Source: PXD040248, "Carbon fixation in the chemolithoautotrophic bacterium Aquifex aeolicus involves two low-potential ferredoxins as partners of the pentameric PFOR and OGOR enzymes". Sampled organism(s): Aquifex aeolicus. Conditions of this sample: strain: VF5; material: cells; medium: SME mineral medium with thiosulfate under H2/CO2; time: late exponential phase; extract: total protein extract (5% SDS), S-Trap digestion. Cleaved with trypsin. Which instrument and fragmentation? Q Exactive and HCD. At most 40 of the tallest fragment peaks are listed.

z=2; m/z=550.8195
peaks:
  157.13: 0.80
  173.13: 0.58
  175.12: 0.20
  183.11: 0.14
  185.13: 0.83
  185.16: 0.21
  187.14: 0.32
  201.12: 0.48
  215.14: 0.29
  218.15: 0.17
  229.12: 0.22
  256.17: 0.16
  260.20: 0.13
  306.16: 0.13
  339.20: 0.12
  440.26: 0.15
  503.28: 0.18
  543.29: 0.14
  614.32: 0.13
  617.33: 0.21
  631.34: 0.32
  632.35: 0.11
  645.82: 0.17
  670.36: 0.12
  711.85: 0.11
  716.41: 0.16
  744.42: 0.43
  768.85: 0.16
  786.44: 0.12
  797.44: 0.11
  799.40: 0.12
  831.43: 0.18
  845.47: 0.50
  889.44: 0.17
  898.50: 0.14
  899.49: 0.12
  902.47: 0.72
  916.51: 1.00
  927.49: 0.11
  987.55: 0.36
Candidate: LAATLQNEIK - 99%
Mods: none
Mass error: +0.7 ppm
Explained intensity: 54%
Bonds covered: 7 of 9
Residues the ladder does not order: N7-E8, I9-K10
Fragment assignments: y(2) 260.20; y(4) 503.28; y(5) 631.34; y(6) 744.42; y(7) 845.47; y(8) 916.51; y(9) 987.55; b(2) 185.13; b(3) 256.17; y(5)-NH3 614.32; y(8)-H2O 898.50; y(8)-NH3 899.49; b(4)-H2O 339.20; a(2) 157.13; internal TL-CO 187.14; internal TL 215.14